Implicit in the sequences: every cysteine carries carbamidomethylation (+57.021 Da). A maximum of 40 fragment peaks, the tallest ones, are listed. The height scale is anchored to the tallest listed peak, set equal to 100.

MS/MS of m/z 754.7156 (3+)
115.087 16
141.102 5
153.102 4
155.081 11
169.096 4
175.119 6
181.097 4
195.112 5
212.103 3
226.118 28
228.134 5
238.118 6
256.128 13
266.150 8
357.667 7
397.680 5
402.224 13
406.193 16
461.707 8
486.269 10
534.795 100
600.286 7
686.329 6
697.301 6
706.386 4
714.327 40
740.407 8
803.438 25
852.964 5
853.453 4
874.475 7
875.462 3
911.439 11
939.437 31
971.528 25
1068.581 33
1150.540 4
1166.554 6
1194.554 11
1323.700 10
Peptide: RTNGGNNPQPGTPPAPSSPFLR
Certainty: 90%
Theoretical neutral mass: 2261.1301 Da
Matched intensity: 89%
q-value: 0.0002
Observed mass: 2261.125 Da
Residues whose order the peaks leave open: R1-N6, P10-T12, S17-L21
Fragment assignments: internal PA-CO 141.102, internal PG 155.081, internal PA 169.096, y(1) 175.119, internal PP 195.112, internal NP 212.103, internal PQ 226.118, internal PGT-H2O 238.118, internal PGT 256.128, internal PPA 266.150, b(7)++ 357.667, b(8)-NH3++ 397.680, y(7)++ 402.224, b(8)++ 406.193, b(9)-NH3++ 461.707, y(9)++ 486.269, y(10)++ 534.795, b(6) 600.286, a(7) 686.329, b(7)-NH3 697.301, y(6) 706.386, b(7) 714.327, y(7) 803.438, y(8) 874.475, a(9) 911.439, b(9) 939.437, y(9) 971.528, y(10) 1068.581, b(12) 1194.554, y(13) 1323.700

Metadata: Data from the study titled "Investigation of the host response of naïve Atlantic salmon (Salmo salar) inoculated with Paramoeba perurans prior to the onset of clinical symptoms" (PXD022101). Species sampled: Salmo salar. The peptides result from digestion with trypsin. Acquisition: HCD on Q Exactive.